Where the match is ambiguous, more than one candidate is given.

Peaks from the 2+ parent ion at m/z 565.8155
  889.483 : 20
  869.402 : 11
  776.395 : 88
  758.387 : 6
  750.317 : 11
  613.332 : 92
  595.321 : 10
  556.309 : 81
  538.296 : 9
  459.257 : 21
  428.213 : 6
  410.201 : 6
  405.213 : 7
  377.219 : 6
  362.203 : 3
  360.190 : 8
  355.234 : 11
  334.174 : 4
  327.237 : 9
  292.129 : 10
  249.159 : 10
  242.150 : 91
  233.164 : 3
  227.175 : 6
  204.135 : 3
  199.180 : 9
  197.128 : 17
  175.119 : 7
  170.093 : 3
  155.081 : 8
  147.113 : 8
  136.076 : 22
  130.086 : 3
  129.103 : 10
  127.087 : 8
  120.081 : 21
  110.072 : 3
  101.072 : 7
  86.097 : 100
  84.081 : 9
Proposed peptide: GALLYGPPGTGK
Conf.: firm, 99%
Not ruled out: none found
Modified residues: none | Calculated mass: 1129.6132 Da | Mass error: +2.9 ppm | Matched intensity: 84% | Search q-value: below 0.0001 | Protein: 26S proteasome regulatory subunit 7 homolog (BJF96_g4745, A0A2J8CVQ2) | Residues: 217-228 | Taxon: Verticillium dahliae | Precursor neutral mass: 1129.616 Da | Order taken from the database: G1-L3, G9-T10
Peaks accounted for: Imm-K-NH3 84.081 | Imm-L/I 86.097 | a(2)+ 101.072 | int(GP-CO) 127.087 | y(1)-H2O+ 129.103 | y(1)-NH3+ 130.086 | Imm-Y 136.076 | y(1)+ 147.113 | int(GP) 155.081 | int(LL-CO) 199.180 | y(2)+ 204.135 | int(LL) 227.175 | b(3)+ 242.150 | a(4)+ 327.237 | int(LYG) 334.174 | b(4)+ 355.234 | y(4)+ 362.203 | int(PPGTG) 410.201 | y(5)+ 459.257 | y(6)-H2O+ 538.296 | y(6)+ 556.309 | y(7)-H2O+ 595.321 | y(7)+ 613.332 | y(8)-H2O+ 758.387 | y(8)+ 776.395 | y(9)+ 889.483

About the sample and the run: Biological source: Verticillium dahliae JR2. The sample: strain: JR2; material: mycelium; medium: potato dextrose medium; time: 72 h growth; extract: GFP-Trap affinity pull-down. The enzyme used for digestion was trypsin. Run on Q Exactive HF. Processing: isotope clusters collapsed and converted to charge 1; other peaks left as measured.